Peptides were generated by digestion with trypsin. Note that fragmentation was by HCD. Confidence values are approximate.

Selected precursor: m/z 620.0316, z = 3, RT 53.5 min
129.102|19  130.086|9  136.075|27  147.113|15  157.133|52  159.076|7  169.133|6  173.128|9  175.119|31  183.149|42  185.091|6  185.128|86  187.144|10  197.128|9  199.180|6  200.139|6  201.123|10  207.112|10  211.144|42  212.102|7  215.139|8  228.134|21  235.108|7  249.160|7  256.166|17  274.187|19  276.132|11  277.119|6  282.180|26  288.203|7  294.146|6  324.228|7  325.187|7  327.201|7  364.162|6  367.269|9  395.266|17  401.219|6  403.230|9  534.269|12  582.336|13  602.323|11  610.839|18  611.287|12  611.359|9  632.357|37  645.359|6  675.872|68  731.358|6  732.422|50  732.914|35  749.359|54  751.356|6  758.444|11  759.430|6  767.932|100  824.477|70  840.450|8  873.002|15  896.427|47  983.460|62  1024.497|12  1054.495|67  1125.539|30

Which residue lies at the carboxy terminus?
Residue: arginine (R).

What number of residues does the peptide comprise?
17 amino acid residues.

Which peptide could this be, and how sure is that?
LPLAISPVARPQGHVFR
Confidence in the match: 0.99

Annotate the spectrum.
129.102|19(?)  130.086|9(?)  136.075|27(?)  147.113|15(?)  157.133|52(?)  159.076|7(?)  169.133|6(?)  173.128|9(?)  175.119|31(y1)  183.149|42(a2)  185.091|6(?)  185.128|86(?)  187.144|10(?)  197.128|9(?)  199.180|6(?)  200.139|6(?)  201.123|10(?)  207.112|10(?)  211.144|42(b2)  212.102|7(?)  215.139|8(?)  228.134|21(?)  235.108|7(?)  249.160|7(?)  256.166|17(?)  274.187|19(?)  276.132|11(?)  277.119|6(?)  282.180|26(int(PLA))  288.203|7(?)  294.146|6(?)  324.228|7(b3)  325.187|7(?)  327.201|7(?)  364.162|6(?)  367.269|9(a4)  395.266|17(b4)  401.219|6(?)  403.230|9(?)  534.269|12(?)  582.336|13(y16+++)  602.323|11(?)  610.839|18(?)  611.287|12(?)  611.359|9(?)  632.357|37(y11++)  645.359|6(?)  675.872|68(y12++)  731.358|6(?)  732.422|50(y13++)  732.914|35(?)  749.359|54(?)  751.356|6(?)  758.444|11(?)  759.430|6(?)  767.932|100(y14++)  824.477|70(y15++)  840.450|8(y7)  873.002|15(y16++)  896.427|47(?)  983.460|62(?)  1024.497|12(?)  1054.495|67(?)  1125.539|30(?)